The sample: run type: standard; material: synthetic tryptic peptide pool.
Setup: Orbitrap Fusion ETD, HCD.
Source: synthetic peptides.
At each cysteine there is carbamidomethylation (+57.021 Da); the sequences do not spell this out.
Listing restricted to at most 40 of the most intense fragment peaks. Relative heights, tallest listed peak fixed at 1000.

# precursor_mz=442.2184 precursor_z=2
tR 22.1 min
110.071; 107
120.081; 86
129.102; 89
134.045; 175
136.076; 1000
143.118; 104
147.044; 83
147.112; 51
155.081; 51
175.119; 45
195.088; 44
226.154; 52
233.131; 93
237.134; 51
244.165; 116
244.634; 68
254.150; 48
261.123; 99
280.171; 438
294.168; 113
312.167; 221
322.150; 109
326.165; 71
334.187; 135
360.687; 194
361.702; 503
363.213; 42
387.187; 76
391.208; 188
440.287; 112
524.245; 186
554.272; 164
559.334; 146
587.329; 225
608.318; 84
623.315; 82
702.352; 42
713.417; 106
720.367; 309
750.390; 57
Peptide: YPVHGPVD 99%
Theoretical neutral mass: 882.4236 Da
Precursor mass error: -1.5 ppm
Explained intensity: 57%
Precursor neutral mass: 882.422 Da
Cleavage: one end was not made by the enzyme
Peak identities: 136.076 [imm(Y)]; 720.367 [y7]; 587.329 [internal PVHGPV]; 360.687 [y7²⁺]; 391.208 [internal PVHG]; 524.245 [y5]; 134.045 [y1]; 554.272 [b5]; 334.187 [internal PVH]; 110.071 [imm(H)]; 261.123 [b2]; 233.131 [a2]; 623.315 [y6]; 387.187 [y4]; 326.165 [b6²⁺]; 750.390 [b7]; 237.134 [internal VH]; 155.081 [internal GP]; 254.150 [internal GPV]; 195.088 [internal HG]; 702.352 [y7-H2O]